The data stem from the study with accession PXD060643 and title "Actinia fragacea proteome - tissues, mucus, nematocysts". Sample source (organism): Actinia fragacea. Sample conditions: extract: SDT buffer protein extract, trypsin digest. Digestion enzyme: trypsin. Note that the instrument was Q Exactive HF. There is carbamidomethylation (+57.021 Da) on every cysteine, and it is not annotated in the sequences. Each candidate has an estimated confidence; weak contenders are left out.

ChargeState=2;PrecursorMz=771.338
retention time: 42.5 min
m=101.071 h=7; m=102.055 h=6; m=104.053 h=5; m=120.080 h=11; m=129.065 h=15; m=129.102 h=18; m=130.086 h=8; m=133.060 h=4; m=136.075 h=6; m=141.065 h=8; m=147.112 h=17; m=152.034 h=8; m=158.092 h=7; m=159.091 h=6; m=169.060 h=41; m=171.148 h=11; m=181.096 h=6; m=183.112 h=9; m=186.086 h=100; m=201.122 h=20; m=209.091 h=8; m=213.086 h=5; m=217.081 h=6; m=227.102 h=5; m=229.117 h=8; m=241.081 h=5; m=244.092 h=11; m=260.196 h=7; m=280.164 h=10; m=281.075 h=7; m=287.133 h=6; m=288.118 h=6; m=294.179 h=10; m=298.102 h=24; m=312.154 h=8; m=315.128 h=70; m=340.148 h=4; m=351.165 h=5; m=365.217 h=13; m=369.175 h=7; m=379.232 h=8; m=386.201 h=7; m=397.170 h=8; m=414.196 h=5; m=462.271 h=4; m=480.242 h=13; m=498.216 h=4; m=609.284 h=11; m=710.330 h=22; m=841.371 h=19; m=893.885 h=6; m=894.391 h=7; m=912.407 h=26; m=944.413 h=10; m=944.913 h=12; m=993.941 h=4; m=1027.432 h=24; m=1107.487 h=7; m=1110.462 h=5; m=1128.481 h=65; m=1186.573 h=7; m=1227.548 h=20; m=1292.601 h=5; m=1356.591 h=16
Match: GQEVTDAMTEDAFK - 0.90
Modified residues: none
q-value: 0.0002
From protein: Histone-binding protein N1/N2-like isoform X1 (LOC116293519, A0A6P8HW04)
Specificity: one end was not made by the enzyme
Peak assignments: 101.071 is immonium Q | 102.055 is immonium E | 104.053 is immonium M | 120.080 is immonium F | 129.102 is y1-H2O | 130.086 is y1-NH3 | 147.112 is y1 | 158.092 is a2 | 169.060 is b2-NH3 | 183.112 is internal VT-H2O | 186.086 is b2 | 201.122 is internal VT | 217.081 is internal TD | 229.117 is internal EV | 287.133 is a3 | 288.118 is internal TDA | 294.179 is y2 | 298.102 is b3-NH3 | 315.128 is b3 | 365.217 is y3 | 386.201 is a4 | 397.170 is b4-NH3 | 414.196 is b4 | 480.242 is y4 | 498.216 is b5-NH3 | 609.284 is y5 | 710.330 is y6 | 841.371 is y7 | 894.391 is y8-H2O | 912.407 is y8 | 1027.432 is y9 | 1110.462 is y10-H2O | 1128.481 is y10 | 1227.548 is y11 | 1356.591 is y12